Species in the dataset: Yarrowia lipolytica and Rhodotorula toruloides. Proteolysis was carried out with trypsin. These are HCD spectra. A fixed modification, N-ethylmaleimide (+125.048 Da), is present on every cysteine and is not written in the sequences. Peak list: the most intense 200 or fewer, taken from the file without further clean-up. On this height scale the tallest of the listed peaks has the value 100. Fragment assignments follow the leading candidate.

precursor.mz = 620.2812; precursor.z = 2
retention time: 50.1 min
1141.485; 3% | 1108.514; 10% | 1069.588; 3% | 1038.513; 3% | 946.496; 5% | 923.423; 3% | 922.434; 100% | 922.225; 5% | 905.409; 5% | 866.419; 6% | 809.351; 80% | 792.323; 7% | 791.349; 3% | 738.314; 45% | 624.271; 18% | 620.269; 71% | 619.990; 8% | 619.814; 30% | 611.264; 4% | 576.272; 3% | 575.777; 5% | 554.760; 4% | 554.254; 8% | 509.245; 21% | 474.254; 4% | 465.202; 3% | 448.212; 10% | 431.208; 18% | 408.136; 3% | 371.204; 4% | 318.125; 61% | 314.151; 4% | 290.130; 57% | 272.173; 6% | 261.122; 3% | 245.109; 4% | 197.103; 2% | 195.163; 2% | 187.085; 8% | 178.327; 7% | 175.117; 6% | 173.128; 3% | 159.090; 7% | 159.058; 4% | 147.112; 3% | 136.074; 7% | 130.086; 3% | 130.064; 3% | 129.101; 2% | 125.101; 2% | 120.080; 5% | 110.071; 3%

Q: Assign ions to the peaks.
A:
175.117 y1
509.245 y4
624.271 y5
738.314 y6
809.351 y7
922.434 y8
1108.514 y9
318.125 b2
431.208 b3
792.323 y7-NH3
905.409 y8-NH3
290.130 a2
371.204 internal WLA
136.074 imm(Y)
159.090 imm(W)

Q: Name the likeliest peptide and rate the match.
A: MWLANDGNYR
Probability correct: 0.99
Could also be: none in contention

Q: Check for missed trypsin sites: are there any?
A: No missed sites.

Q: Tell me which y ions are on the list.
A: y1, y4, y5, y6, y7, y8 and y9.